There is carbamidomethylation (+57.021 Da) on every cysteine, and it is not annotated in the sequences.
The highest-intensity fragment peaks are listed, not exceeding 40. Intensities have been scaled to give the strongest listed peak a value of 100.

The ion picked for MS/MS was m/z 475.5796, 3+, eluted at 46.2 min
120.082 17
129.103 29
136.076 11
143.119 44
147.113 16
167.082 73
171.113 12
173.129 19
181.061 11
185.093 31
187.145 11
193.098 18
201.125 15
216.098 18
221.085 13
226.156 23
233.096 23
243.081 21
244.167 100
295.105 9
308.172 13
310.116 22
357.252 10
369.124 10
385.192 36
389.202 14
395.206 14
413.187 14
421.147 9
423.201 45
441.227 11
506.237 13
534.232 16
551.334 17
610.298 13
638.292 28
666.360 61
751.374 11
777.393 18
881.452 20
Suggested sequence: EMGLLSQN(+0.98)GHIPK (prob. 99%)
Modifications: deamidation on N8 | Molecular formula: C61H101N17O20S | Calculated mass: 1423.7130 Da | Mass error: +2.8 ppm | Stretches of unproven order: E1-L5, S6-Q7, G9-H10
Annotated peaks: y1-H2O (129.103), y1 (147.113), y2-H2O (226.156), a2 (233.096), b2-H2O (243.081), y2 (244.167), internal GHI (308.172), internal N(+0.98)GH (310.116), y3 (357.252), y7-NH3^2 (389.202), b4-H2O (413.187), internal N(+0.98)GHI (423.201), y8^2 (441.227), y5 (551.334), y6 (666.360), y7-NH3 (777.393), y8 (881.452)

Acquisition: Species of origin: Homo sapiens. Protein digestion was performed with trypsin. Precursors were fragmented using HCD.